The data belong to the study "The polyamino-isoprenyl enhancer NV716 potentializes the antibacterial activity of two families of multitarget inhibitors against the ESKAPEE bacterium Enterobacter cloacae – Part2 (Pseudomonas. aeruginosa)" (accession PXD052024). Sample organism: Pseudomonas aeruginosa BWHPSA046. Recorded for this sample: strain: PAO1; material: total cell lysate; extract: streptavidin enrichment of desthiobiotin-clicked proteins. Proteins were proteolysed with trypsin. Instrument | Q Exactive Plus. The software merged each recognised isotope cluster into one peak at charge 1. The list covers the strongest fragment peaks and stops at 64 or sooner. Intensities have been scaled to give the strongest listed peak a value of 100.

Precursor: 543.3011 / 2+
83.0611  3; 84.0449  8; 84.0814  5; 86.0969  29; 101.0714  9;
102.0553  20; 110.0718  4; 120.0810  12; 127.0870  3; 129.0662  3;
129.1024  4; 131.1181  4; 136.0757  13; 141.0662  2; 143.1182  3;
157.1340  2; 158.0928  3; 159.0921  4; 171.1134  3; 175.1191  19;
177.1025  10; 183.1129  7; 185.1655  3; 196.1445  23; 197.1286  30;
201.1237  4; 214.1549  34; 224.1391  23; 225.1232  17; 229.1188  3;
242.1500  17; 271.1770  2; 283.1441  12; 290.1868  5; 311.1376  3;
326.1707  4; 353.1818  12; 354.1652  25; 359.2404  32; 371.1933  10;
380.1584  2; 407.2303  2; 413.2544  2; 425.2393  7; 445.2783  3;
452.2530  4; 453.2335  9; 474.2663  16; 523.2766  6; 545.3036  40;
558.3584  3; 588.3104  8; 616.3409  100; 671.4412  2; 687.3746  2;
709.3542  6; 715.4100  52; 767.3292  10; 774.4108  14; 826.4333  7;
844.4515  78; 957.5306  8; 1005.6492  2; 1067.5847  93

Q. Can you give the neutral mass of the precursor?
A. Taking the proton mass 1.00728 off the m/z and then multiplying by 2 gives 1084.588 Da.

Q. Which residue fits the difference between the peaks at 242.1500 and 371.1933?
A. The interval measures 129.0433 and matches glutamate (E), residue mass 129.0426.

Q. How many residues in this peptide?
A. Its length is 10 residues.

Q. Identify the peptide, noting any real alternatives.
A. QLEVAADALR
Confidence in the match: 0.99

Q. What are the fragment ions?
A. y6 (616.34) | y8 (844.45) | y7 (715.41) | y5 (545.30) | a2 (214.15) | y3 (359.24) | imm(L/I) (86.10) | b3-NH3 (354.17) | b2-H2O (224.14) | imm(E) (102.06) | y1 (175.12) | b2-NH3 (225.12) | b2 (242.15) | y4 (474.27) | b3-H2O (353.18) | b3 (371.19) | a1 (101.07) | b4-NH3 (453.23) | y9 (957.53) | imm(E-H2O) (84.04) | b7-H2O (709.35) | internal EV-CO (201.12) | b4-H2O (452.25) | internal VA-CO (143.12) | internal VA (171.11) | y1-NH3 (158.09) | internal EV (229.12) | y2-NH3 (271.18)

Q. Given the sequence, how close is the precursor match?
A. The error is 0.0 ppm, given a calculated m/z of 543.3011.

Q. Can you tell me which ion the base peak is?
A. That peak, m/z 616.3409, is y6: the last 6 residues (AADALR), charge 1+.

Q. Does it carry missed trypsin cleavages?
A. Missed sites: 0.

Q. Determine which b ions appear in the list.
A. b2 and b3.